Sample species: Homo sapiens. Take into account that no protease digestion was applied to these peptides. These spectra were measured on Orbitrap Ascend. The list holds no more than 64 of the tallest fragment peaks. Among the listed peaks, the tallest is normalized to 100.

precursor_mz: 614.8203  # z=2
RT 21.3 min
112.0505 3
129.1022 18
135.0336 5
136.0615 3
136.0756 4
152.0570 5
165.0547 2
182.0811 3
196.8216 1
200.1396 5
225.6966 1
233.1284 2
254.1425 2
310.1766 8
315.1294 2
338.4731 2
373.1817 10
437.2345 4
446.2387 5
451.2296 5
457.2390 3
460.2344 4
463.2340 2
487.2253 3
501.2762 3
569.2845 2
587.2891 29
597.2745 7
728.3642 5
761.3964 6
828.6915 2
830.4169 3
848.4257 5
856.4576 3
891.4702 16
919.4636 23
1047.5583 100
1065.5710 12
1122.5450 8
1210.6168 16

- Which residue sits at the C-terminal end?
  Tyrosine, symbol Y.

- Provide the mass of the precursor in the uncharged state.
  Taking the proton mass 1.00728 off the m/z and then multiplying by 2 gives 1227.626 Da.

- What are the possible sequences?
  RTDKPYSAKY [very strong, 99%]

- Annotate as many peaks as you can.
  182.0811 (y1+); 310.1766 (y2+); 728.3642 (y6+); 856.4576 (y7+); 373.1817 (b3+); 501.2762 (b4+); 761.3964 (b6+); 848.4257 (b7+); 919.4636 (b8+); 460.2344 (b8++); 1047.5583 (b9+); 830.4169 (b7-H2O+); 451.2296 (b8-H2O++); 891.4702 (a8+); 200.1396 (int(AK)); 136.0756 (imm(Y))

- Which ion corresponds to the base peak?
  The ion b9+ gives the peak at m/z 1047.5583; it corresponds to the first 9 residues (RTDKPYSAK), charge 1+.

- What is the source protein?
  Claudin-4 (CLDN4, O14493), residues 188 to 197.